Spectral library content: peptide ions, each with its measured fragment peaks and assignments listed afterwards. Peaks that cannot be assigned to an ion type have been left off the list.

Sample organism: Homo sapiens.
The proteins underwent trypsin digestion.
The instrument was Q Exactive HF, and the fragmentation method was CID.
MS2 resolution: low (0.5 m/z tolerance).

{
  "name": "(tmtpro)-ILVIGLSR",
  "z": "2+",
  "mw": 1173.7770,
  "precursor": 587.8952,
  "data": [[390.30,139,"a(1)"],[418.29,388,"b(1)"],[432.24,130,"y(4)"],[531.36,302,"b(2)"],[545.36,126,"y(5)"],[578.99,1000,"parent-H2O++"],[630.44,283,"b(3)"],[644.42,121,"y(6)"],[743.51,274,"b(4)"],[757.49,513,"y(7)"],[758.46,105,"y(7) M+1"],[800.55,232,"b(5)"],[913.62,148,"b(6)"],[1000.64,113,"b(7)"]]
}
Confidence in the match: 0.99

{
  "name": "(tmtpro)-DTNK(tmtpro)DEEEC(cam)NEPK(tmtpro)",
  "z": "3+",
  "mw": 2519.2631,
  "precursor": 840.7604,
  "data": [[420.22,193,"b(1)"],[451.40,154,"y(1)"],[452.34,57,"y(1) M+1"],[548.37,926,"y(2)"],[549.35,361,"y(2) M+1"],[592.02,452,"b(5)++"],[656.47,173,"b(6)++"],[659.39,130,"y(3)-H2O"],[721.02,259,"b(7)++"],[785.29,88,"b(8)++"],[791.40,114,"y(4)"],[792.43,72,"y(4) M+1"],[865.80,120,"b(9)++"],[922.33,93,"b(10)++"],[951.47,124,"y(5)"],[952.52,60,"y(5) M+1"],[978.24,86,"b(11)-H2O++"],[987.24,910,"b(11)++"],[1035.81,79,"b(12)++"],[1051.22,208,"y(12)++"],[1080.44,64,"y(6)"],[1182.79,1000,"b(5)"],[1183.70,652,"b(5) M+1"],[1209.51,61,"y(7)"],[1338.60,130,"y(8)"],[1339.64,115,"y(8) M+1"]]
}
Confidence in the match: 0.99